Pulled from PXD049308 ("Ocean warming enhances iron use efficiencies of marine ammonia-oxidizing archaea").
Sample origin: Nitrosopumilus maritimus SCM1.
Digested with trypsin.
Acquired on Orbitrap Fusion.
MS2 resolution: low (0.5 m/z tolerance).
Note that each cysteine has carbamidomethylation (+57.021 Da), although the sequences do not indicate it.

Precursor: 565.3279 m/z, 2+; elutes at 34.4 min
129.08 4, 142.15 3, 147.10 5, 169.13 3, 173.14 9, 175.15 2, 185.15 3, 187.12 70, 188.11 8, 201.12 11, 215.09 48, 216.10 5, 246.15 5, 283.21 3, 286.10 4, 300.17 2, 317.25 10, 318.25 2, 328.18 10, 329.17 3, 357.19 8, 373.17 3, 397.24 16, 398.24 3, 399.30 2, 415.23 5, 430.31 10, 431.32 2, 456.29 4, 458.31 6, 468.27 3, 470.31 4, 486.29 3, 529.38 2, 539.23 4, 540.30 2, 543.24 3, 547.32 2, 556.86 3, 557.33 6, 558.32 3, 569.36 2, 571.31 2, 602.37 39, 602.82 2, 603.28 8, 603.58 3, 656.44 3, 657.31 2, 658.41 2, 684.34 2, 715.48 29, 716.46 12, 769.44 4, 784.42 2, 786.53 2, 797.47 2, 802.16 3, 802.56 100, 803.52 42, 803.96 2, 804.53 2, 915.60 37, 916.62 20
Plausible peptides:
- DVISLGDIAVK - 0.99
Modified residues: none
Mass error: +2.0 ppm
Bonds covered: 8 of 10
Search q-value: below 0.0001
Protein: Glutamyl-tRNA reductase (hemA, A9A333)
Position in protein: 180-190
Neutral mass: 1128.641 Da
Order not shown by the fragments: D1-V2, G6-D7
Interpreted peaks: y8 at 802.56, a2 at 187.12, b2 at 215.09, y8 13C at 803.52, y6 at 602.37, y9 at 915.60, y7 at 715.48, y9 13C at 916.62, b4-H2O at 397.24, y7 13C at 716.46, b3 at 328.18, y4 at 430.31, y3 at 317.25, y9^2 at 458.31, b4 at 415.23, y1 at 147.10, y2 at 246.15, y1-H2O at 129.08, y4 13C at 431.32, y8-H2O at 784.42